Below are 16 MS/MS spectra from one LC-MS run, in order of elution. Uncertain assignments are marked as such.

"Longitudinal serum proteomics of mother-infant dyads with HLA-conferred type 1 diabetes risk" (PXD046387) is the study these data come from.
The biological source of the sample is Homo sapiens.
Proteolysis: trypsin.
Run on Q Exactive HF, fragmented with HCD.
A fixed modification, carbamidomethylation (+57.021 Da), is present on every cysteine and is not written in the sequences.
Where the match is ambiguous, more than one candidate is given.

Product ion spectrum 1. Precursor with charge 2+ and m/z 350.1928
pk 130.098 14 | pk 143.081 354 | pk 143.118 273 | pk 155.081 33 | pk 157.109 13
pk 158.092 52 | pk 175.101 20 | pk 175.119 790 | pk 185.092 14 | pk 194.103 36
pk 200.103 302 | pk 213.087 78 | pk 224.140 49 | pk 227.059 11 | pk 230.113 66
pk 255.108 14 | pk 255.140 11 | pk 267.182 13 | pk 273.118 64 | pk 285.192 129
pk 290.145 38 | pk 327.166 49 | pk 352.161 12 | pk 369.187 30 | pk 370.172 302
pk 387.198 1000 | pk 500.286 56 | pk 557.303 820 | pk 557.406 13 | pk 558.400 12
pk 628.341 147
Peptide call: AATTPT[-18.0106]R
Confidence: possible
Close rivals: AATT[-18.0106]PTR, unlikely; AAT[-18.0106]TPTR, unlikely
Protein: Nucleolar and coiled-body phosphoprotein 1 (NOLC1, Q14978)
What each peak is (first sequence):
b2 143.081
y1-H2O 157.109
y1-NH3 158.092
y1 175.119
b4-H2O 327.166
y5 557.303
y6 628.341

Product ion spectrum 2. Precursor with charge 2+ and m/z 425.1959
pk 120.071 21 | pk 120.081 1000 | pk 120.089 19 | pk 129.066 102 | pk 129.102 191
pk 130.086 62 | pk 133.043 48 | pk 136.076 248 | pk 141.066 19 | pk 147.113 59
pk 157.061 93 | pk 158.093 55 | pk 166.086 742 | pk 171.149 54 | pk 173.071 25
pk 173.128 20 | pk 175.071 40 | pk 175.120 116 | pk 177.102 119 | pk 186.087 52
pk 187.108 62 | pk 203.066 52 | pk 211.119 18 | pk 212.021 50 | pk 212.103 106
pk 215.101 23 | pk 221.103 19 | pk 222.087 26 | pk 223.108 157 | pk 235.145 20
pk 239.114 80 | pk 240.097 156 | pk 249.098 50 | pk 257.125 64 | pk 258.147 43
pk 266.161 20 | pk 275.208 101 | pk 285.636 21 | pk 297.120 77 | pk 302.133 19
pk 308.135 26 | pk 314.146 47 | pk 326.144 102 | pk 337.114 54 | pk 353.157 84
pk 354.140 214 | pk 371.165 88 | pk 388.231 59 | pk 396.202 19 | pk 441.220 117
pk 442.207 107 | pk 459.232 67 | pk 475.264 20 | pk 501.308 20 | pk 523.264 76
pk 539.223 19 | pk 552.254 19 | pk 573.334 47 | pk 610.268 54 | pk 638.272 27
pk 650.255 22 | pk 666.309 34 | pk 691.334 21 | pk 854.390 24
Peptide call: QQNAQGGF
Confidence: confident
Precursor error: -0.5 ppm | Backbone bonds with an ion: 5 of 7 | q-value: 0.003 | Order taken from the database: Q5-G6
What each peak is:
immonium F 120.081
int. NA-CO 158.093
y1 166.086
int. NA 186.087
y2 223.108
b2-H2O 239.114
b2-NH3 240.097
b2 257.125
int. QNA 314.146
b3-H2O 353.157
b3-NH3 354.140
b3 371.165
b4 442.207
b5-H2O 552.254

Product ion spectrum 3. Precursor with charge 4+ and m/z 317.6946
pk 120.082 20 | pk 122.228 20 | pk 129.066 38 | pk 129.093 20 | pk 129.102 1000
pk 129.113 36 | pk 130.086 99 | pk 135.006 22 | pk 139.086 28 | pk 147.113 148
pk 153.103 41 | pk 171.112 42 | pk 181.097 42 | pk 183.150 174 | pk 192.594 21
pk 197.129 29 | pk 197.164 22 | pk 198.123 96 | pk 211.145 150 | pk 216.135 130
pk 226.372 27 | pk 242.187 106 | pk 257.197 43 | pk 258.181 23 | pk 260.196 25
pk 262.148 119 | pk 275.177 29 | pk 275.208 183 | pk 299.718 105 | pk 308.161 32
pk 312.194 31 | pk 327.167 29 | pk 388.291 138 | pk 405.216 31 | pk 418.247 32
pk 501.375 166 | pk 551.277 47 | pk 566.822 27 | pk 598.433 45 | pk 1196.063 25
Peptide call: AFLKIFCIKK
Confidence: possible
What each peak is:
immonium F 120.082
y1-H2O 129.102
y1-NH3 130.086
y1 147.113
y2-H2O 257.197
y2-NH3 258.181
y2 275.208
y3 388.291

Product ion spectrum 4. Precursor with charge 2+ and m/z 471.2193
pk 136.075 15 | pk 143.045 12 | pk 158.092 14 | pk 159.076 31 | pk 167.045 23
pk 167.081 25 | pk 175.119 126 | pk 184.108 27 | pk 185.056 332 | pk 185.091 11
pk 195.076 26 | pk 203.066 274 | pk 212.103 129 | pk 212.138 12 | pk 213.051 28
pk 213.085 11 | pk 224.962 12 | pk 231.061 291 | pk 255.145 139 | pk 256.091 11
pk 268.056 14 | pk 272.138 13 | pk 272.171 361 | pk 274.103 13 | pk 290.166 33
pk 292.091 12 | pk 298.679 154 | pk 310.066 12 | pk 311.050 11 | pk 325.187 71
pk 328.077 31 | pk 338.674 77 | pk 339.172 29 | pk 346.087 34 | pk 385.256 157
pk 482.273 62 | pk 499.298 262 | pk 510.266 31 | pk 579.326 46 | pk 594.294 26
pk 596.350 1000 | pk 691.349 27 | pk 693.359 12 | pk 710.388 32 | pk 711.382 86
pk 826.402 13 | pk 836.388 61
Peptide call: DDN[+0.9840]PNLPR
Confidence: confident
Precursor error: -1.0 ppm | Backbone bonds with an ion: 7 of 7 | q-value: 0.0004 | Protein: Albumin (ALB, P02768) | Order taken from the database: none
What each peak is:
y1-NH3 158.092
y1 175.119
int. PN-CO 184.108
int. N[+0.9840]P-CO 185.091
a2 203.066
int. PN 212.103
b2-H2O 213.051
int. N[+0.9840]P 213.085
b2 231.061
y2-NH3 255.145
y2 272.171
y5-NH3^2 290.166
y5^2 298.679
int. PNL 325.187
b3-H2O 328.077
b3 346.087
y3 385.256
y4-NH3 482.273
y4 499.298
y5-NH3 579.326
y5 596.350
y6 711.382
y7 826.402

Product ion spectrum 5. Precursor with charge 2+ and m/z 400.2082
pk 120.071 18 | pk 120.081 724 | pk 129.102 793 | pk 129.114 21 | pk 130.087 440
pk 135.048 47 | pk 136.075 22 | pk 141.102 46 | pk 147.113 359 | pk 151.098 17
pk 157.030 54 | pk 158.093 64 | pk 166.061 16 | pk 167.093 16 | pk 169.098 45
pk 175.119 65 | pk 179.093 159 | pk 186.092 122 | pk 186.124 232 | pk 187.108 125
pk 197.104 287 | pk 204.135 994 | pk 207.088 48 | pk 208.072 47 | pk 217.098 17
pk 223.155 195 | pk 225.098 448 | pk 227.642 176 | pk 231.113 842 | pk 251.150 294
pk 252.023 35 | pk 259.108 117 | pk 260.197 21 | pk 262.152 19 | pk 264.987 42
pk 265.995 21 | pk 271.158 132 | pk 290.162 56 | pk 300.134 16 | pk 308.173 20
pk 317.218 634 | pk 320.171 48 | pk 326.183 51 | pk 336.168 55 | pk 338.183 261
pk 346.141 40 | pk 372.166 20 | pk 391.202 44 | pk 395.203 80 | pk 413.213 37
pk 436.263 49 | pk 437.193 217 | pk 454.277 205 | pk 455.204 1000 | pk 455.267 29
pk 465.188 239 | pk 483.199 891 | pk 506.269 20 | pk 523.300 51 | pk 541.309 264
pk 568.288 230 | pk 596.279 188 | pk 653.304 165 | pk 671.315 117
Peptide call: [-18.0106]-EFSHLGK
Confidence: likely
What each peak is:
immonium F 120.081
y1-H2O 129.102
y1-NH3 130.087
y1 147.113
y2-H2O 186.124
y2-NH3 187.108
int. SH-CO 197.104
y2 204.135
int. SH-H2O 207.088
int. HL-CO 223.155
int. SH 225.098
y4^2 227.642
a2 231.113
int. HL 251.150
b2 259.108
y5-H2O^2 262.152
y5^2 271.158
int. HLG 308.173
y3 317.218
int. SHL-H2O 320.171
int. SHL 338.183
b3 346.141
int. FSH 372.166
p-H2O^2 391.202
int. SHLG 395.203
y4-H2O 436.263
y4 454.277
a4 455.204
b4-H2O 465.188
b4 483.199
y5-H2O 523.300
y5 541.309
a5 568.288
b5 596.279
b6 653.304

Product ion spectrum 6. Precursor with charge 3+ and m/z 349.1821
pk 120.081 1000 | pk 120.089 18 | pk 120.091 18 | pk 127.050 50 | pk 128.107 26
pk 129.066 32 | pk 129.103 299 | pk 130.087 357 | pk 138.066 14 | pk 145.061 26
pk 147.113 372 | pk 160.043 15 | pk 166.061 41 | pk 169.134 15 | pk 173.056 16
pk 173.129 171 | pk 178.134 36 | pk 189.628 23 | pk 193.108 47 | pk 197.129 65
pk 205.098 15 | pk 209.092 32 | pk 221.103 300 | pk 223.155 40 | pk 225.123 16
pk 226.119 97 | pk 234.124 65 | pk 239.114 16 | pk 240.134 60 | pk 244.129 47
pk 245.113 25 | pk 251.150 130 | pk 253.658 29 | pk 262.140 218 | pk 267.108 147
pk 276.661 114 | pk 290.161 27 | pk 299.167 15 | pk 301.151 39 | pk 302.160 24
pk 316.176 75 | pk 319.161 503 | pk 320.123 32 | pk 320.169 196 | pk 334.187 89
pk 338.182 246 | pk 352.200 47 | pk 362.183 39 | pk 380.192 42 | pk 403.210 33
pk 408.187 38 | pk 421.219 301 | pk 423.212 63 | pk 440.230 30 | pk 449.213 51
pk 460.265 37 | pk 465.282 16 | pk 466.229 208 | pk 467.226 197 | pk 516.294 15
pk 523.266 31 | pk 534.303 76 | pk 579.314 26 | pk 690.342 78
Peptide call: SLHT[+27.9949]LFGDK
Confidence: probable
Precursor error: +0.4 ppm | Backbone bonds with an ion: 7 of 8 | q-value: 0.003 | Protein: Albumin (ALB, P02768) | Order taken from the database: S1-L2
What each peak is:
immonium F 120.081
y1-H2O 129.103
y1-NH3 130.087
int. GD-CO 145.061
y1 147.113
int. GD 173.056
a2 173.129
int. FG 205.098
int. LH-CO 223.155
int. HT[+27.9949]-CO 239.114
y2-H2O 244.129
y2-NH3 245.113
int. LH 251.150
y2 262.140
int. HT[+27.9949] 267.108
y5^2 290.161
y3-H2O 301.151
y3 319.161
int. FGD 320.123
b3-H2O 320.169
b3 338.182
int. LHT[+27.9949]-H2O 362.183
int. LHT[+27.9949] 380.192
y7^2 423.212
b4-H2O 449.213
y4 466.229
b4 467.226
p^2 523.266
y5 579.314
y6-H2O 690.342

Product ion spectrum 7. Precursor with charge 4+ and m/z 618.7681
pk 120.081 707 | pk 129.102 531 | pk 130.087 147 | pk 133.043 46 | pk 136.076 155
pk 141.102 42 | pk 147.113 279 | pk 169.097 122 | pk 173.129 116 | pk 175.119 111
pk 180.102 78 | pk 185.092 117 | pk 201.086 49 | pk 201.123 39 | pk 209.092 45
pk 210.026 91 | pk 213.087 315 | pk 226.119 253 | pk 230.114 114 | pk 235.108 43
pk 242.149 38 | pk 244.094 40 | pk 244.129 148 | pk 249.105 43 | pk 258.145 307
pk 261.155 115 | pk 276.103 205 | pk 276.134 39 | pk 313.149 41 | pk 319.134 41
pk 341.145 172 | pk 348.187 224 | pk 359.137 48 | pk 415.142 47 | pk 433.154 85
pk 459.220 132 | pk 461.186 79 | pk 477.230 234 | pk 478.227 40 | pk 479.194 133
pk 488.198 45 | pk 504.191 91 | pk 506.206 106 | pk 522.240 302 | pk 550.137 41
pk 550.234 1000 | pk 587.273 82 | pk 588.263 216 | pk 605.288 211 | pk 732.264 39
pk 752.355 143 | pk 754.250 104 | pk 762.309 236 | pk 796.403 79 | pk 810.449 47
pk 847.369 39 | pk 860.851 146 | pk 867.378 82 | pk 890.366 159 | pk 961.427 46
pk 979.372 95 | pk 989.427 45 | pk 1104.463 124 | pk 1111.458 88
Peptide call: M[+15.9949]FT[-18.0106]TAPDQVDKEDEDFQESNK
Confidence: unlikely
Close rivals: M[+15.9949]FTT[-18.0106]APDQVDKEDEDFQESNK, unlikely; M[+15.9949]FTTAPD[-18.0106]QVDKEDEDFQESNK, unlikely
Protein: Ceruloplasmin (CP, P00450)
What each peak is (first sequence):
immonium F 120.081
y1-H2O 129.102
y1-NH3 130.087
int. AP-CO 141.102
y1 147.113
int. AP 169.097
int. T[-18.0106]T 185.092
int. PD 213.087
y4-H2O^2 230.114
int. DQ 244.094
y2-NH3 244.129
int. KE 258.145
y2 261.155
int. FQ 276.134
int. PDQ 341.145
y3 348.187
y4-H2O 459.220
b4-H2O 461.186
y4 477.230
b4 479.194
int. DKED 488.198
a5 522.240
b5 550.234
y5-H2O 587.273
y5-NH3 588.263
y5 605.288
y6 752.355
b7 762.309
y14-NH3^2 847.369
b15^2 860.851
y7 867.378
b8 890.366
b9 989.427
b10 1104.463
y9 1111.458

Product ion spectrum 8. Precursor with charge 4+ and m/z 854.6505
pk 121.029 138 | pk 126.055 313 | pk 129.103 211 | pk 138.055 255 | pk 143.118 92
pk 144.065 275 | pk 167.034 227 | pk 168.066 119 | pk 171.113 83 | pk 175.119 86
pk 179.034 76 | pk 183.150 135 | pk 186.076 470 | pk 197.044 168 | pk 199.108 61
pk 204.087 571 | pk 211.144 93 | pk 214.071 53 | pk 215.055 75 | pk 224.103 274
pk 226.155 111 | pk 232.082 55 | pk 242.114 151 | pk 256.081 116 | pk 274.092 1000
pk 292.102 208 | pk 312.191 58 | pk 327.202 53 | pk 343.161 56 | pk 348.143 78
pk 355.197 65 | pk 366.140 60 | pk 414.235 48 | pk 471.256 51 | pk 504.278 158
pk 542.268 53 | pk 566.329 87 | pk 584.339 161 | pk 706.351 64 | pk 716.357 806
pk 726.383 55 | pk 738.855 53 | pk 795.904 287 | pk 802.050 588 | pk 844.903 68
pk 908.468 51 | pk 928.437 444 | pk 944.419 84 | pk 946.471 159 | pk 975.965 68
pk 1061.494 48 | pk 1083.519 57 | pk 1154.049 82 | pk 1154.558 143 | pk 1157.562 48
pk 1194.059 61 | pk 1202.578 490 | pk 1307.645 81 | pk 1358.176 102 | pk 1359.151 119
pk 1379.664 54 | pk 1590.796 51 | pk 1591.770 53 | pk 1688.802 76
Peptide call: none found

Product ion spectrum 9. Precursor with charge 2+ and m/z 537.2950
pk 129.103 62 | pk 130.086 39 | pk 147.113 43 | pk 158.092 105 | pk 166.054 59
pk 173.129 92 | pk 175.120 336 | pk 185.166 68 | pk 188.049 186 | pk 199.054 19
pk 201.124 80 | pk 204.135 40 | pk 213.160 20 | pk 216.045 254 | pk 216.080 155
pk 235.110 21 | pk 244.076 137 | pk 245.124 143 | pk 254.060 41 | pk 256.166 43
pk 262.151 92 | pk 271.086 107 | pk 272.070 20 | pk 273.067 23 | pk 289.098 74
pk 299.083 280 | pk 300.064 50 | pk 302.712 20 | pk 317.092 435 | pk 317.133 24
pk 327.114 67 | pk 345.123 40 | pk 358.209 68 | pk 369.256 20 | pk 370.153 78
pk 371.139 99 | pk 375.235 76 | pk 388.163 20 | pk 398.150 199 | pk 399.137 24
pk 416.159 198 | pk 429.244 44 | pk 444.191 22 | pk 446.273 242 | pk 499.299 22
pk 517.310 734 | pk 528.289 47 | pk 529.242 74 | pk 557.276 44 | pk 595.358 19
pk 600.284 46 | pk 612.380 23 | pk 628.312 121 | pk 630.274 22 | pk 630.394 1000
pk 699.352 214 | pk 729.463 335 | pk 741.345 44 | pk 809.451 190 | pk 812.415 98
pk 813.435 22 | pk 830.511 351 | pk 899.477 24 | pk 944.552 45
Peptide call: unknown

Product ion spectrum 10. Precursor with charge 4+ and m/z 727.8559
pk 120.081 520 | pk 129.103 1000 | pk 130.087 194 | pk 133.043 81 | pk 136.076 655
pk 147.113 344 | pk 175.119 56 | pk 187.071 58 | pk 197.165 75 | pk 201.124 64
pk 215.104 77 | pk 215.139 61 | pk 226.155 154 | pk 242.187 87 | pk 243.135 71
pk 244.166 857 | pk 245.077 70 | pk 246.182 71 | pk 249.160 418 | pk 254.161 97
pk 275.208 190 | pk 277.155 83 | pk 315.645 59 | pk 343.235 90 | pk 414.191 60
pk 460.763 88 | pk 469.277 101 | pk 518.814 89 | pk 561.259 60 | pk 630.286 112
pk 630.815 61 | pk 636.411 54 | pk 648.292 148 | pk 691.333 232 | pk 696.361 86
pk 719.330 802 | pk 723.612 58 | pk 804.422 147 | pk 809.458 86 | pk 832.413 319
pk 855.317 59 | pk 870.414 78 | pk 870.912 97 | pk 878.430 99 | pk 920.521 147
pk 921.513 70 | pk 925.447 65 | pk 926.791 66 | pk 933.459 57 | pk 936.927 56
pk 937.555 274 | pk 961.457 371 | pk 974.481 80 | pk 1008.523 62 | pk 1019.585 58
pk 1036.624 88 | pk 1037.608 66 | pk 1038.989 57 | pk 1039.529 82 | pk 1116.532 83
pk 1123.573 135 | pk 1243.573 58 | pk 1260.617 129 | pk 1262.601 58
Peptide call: KSWMEGLTLQDYSEHCKHNESVVK isolated at M+3
Confidence: possible
What each peak is:
y1-H2O 129.103
y1-NH3 130.087
immonium C(cam) 133.043
immonium Y 136.076
y1 147.113
y2 246.182
a6 691.333
b6 719.330
b7 832.413
b8 933.459
b17-NH3^2 1038.989
y21-H2O^2 1243.573

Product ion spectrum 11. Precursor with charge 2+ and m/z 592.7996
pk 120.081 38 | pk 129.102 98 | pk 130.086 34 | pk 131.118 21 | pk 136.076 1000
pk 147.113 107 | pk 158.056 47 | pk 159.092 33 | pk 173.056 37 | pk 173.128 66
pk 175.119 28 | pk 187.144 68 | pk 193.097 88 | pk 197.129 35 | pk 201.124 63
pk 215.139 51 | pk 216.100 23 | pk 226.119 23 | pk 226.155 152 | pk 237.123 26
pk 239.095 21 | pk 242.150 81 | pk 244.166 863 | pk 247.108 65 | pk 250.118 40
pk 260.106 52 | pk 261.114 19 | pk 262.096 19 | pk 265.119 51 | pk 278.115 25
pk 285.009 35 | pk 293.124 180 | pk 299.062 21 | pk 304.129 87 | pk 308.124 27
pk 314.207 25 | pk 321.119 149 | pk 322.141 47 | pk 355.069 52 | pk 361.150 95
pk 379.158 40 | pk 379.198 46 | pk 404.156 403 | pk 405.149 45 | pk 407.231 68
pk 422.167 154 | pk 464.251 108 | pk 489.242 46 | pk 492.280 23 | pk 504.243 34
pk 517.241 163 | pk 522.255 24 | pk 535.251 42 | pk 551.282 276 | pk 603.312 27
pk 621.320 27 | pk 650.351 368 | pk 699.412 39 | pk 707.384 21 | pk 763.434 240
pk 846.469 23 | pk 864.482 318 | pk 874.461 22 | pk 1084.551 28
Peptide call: [+43.0058]-GGYTLVSGYPK
Confidence: probable
Precursor error: -2.3 ppm | Backbone bonds with an ion: 9 of 10 | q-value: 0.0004 | Protein: Hemopexin (HPX, P02790) | Order taken from the database: G1-G2
What each peak is:
y1-H2O 129.102
y1-NH3 130.086
immonium Y 136.076
y1 147.113
b2 158.056
int. TL-CO 187.144
int. TL-H2O 197.129
int. TL 215.139
y2-H2O 226.155
int. YT-CO 237.123
y2 244.166
int. YT-H2O 247.108
int. YT 265.119
a3 293.124
int. GYT-H2O 304.129
int. SGY 308.124
int. TLV 314.207
b3 321.119
int. GYT 322.141
b4-H2O 404.156
y3 407.231
b4 422.167
y4 464.251
b5-H2O 517.241
b5 535.251
y5 551.282
y6 650.351
y7 763.434
y8-H2O 846.469
y8 864.482

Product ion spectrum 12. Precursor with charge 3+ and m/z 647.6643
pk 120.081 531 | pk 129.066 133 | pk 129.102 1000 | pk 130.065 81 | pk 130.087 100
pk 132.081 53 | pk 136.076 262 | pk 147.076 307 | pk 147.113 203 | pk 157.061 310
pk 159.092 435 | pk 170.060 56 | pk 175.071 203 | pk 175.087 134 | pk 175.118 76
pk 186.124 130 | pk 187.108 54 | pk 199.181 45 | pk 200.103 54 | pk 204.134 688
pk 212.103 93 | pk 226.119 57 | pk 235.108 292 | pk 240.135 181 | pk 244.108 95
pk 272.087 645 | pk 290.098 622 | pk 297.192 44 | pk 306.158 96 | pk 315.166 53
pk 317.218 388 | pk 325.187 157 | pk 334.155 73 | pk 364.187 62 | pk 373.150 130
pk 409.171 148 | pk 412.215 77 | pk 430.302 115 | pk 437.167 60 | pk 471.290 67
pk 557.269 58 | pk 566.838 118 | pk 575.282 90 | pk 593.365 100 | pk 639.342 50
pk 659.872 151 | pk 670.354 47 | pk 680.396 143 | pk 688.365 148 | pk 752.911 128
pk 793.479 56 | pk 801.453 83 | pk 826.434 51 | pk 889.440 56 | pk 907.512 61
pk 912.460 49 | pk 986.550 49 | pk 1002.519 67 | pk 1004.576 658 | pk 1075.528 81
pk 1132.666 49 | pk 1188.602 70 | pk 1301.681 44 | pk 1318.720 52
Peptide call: SSDFWGEKPNLSYIIGK
Confidence: confident
Precursor error: +1.6 ppm | Backbone bonds with an ion: 13 of 16 | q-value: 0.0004 | Protein: Complement C3 (C3, P01024) | Order taken from the database: G6-E7, P9-N10
What each peak is:
immonium F 120.081
y1-H2O 129.102
y1-NH3 130.087
immonium Y 136.076
a2 147.076
y1 147.113
b2-H2O 157.061
immonium W 159.092
b2 175.071
y2-H2O 186.124
y2-NH3 187.108
y2 204.134
int. PN 212.103
int. WG 244.108
b3-H2O 272.087
b3 290.098
int. FW-CO 306.158
int. GEK 315.166
y3 317.218
int. PNL 325.187
int. FW 334.155
int. LSY 364.187
int. WGE 373.150
a4 409.171
int. GEKP 412.215
y4 430.302
b4 437.167
y10^2 566.838
int. PNLSY 575.282
y5 593.365
y12^2 659.872
y6 680.396
int. PNLSYI 688.365
y13^2 752.911
y7 793.479
y9 1004.576
y10 1132.666

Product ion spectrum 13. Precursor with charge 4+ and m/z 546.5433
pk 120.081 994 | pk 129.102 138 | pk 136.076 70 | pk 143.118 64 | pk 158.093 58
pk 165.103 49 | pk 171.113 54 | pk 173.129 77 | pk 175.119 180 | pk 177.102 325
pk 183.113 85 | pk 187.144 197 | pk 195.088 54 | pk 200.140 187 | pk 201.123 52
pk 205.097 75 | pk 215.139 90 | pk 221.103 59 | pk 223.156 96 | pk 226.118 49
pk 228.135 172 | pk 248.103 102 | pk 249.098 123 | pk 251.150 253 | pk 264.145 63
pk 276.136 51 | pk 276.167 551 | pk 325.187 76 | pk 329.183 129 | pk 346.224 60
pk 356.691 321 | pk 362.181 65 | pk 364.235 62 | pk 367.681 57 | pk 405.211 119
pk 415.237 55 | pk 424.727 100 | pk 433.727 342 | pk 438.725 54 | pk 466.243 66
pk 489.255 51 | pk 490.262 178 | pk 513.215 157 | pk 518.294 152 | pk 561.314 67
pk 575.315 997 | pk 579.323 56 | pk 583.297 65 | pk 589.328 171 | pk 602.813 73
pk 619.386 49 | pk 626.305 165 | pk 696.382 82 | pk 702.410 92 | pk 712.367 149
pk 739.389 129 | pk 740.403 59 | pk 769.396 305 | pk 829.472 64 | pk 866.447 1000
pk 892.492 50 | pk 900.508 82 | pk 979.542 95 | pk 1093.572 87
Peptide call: [+43.0058]-GFQHLLHTLNLPGHGLETR
Confidence: probable
Precursor error: +2.1 ppm | Backbone bonds with an ion: 16 of 18 | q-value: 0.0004 | Protein: Kallistatin (SERPINA4, P29622) | Order taken from the database: G1-F2, Q3-H4
What each peak is:
immonium F 120.081
int. GL-CO 143.118
y1-NH3 158.093
int. GL 171.113
y1 175.119
int. TL-CO 187.144
int. GH 195.088
int. LN-CO 200.140
int. TL 215.139
int. HL-CO 223.156
int. LN 228.135
b2 248.103
int. HL 251.150
int. FQ 276.136
y2 276.167
int. NLP 325.187
int. TLN 329.183
y6^2 356.691
int. HLL 364.235
y3 405.211
y8-H2O^2 424.727
y8^2 433.727
b7^2 438.725
int. HTLN 466.243
b8^2 489.255
y9^2 490.262
b4 513.215
y4 518.294
y5 575.315
b10^2 602.813
b5 626.305
y6 712.367
b6 739.389
y7 769.396
y8 866.447
y9 979.542
y10 1093.572

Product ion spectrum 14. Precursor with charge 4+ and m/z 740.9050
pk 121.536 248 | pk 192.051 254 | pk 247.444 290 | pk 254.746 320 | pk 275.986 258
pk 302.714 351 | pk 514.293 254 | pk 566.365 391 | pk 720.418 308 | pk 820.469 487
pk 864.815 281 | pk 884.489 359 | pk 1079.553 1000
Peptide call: none found

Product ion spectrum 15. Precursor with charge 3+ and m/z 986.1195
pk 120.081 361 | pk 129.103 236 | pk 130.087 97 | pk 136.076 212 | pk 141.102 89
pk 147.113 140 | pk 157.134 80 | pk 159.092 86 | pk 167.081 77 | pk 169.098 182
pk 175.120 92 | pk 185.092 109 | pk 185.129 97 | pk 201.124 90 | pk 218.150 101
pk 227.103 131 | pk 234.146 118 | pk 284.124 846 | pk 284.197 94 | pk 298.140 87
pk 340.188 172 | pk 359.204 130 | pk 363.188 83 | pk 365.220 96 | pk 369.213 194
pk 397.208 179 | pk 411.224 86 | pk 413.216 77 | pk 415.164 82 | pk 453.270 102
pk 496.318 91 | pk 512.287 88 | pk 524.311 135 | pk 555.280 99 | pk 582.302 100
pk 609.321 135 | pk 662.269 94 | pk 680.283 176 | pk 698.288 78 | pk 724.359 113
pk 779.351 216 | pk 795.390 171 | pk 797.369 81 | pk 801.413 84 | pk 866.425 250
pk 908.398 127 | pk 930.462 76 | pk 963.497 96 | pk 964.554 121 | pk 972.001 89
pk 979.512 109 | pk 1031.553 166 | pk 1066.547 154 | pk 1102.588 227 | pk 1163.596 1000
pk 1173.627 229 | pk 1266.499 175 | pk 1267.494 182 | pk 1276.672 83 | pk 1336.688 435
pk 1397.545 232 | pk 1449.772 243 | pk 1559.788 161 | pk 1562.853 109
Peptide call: unidentified

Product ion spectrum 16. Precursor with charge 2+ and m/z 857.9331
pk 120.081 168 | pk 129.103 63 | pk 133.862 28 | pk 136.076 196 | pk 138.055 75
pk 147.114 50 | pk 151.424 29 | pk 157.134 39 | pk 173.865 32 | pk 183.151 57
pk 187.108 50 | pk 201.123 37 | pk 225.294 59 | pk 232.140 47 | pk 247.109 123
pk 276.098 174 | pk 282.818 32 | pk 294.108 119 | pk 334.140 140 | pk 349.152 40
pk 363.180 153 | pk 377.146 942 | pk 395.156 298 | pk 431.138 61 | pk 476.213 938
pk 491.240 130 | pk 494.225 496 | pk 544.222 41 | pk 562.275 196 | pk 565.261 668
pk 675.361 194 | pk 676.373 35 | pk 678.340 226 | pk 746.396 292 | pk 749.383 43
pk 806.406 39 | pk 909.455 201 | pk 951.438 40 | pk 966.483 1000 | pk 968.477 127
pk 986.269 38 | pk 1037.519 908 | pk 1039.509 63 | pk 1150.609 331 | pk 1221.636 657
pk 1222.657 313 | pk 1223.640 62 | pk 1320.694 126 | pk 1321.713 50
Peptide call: [+43.0058]-SYTVAIAGYALAQMGR
Confidence: probable
Precursor error: +0.5 ppm | Backbone bonds with an ion: 13 of 15 | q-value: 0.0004 | Protein: Complement C3 (C3, P01024) | Order taken from the database: S1-Y2, G15-R16
What each peak is:
immonium Y 136.076
int. TV 201.123
y2 232.140
b2-H2O 276.098
b2 294.108
y3 363.180
b3-H2O 377.146
b3 395.156
b4-H2O 476.213
y4 491.240
b4 494.225
y5 562.275
b5 565.261
y6 675.361
b6 678.340
y7 746.396
b7 749.383
b8 806.406
y8 909.455
y9 966.483
y10 1037.519
y11 1150.609
y12 1221.636
y13 1320.694